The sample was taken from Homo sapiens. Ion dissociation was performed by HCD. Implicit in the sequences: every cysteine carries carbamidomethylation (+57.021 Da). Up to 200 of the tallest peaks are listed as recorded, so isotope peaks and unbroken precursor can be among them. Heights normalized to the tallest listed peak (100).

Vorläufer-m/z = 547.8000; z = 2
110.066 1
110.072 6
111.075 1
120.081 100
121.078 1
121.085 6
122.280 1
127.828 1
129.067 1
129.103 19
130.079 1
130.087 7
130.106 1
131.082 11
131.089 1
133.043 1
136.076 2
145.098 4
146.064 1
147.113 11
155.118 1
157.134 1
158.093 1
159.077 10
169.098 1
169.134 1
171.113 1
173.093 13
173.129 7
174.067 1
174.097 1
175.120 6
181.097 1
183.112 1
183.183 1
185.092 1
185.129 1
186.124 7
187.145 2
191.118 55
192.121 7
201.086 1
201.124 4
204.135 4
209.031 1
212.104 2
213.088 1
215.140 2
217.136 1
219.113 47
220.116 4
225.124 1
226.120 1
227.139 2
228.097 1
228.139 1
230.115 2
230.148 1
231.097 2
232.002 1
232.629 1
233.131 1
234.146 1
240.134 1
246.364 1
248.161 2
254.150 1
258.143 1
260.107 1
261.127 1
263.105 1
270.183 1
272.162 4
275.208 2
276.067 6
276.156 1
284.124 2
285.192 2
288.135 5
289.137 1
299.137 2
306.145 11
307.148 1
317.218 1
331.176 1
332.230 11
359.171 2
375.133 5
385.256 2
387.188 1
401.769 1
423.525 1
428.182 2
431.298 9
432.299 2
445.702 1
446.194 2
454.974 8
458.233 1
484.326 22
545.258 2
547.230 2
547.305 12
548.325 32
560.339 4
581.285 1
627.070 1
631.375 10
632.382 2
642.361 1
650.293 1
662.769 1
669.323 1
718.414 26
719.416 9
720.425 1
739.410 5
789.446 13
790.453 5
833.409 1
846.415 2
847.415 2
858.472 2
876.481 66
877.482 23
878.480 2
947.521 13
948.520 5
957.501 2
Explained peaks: 120.081 is imm(F), 121.085 is imm(F) isotope, 129.103 is y1-H2O, 130.087 is y1-NH3, 130.106 is y1-H2O isotope, 131.082 is int AS-CO, 131.089 is y1-NH3 isotope, 147.113 is y1, 159.077 is int AS, 173.093 is int AE-CO, 174.097 is int AE-CO isotope, 186.124 is int GK, 191.118 is a2, 192.121 is a2 isotope, 201.086 is int AE, 212.104 is int ASA-H2O, 219.113 is b2, 220.116 is b2 isotope, 230.115 is int ASA, 272.162 is y5-NH3^2+, 275.208 is y2, 285.192 is int VGK, 288.135 is b3-H2O, 289.137 is b3-H2O isotope, 306.145 is b3, 307.148 is b3 isotope, 332.230 is y3, 359.171 is b4-H2O, 387.188 is int SAEV, 431.298 is y4, 432.299 is y4 isotope, 560.339 is y5, 631.375 is y6, 632.382 is y6 isotope, 718.414 is y7, 719.416 is y7 isotope, 720.425 is y7 2nd isotope, 789.446 is y8, 790.453 is y8 isotope, 858.472 is y9-H2O, 876.481 is y9, 877.482 is y9 isotope, 878.480 is y9 2nd isotope, 947.521 is y10, 948.520 is y10 isotope
Match: FASASAEVGKK
Confidence in the match: 90%
PTMs: none
Mass error: +7.9 ppm
Matched intensity: 73%
Bond coverage: 10 of 10
Protein match: Ribosomal RNA-processing protein 8 (RRP8, O43159)
Protein positions: 81-91
Protein's organism: Homo sapiens
Observed mass: 1093.585 Da
Residues the ladder does not order: none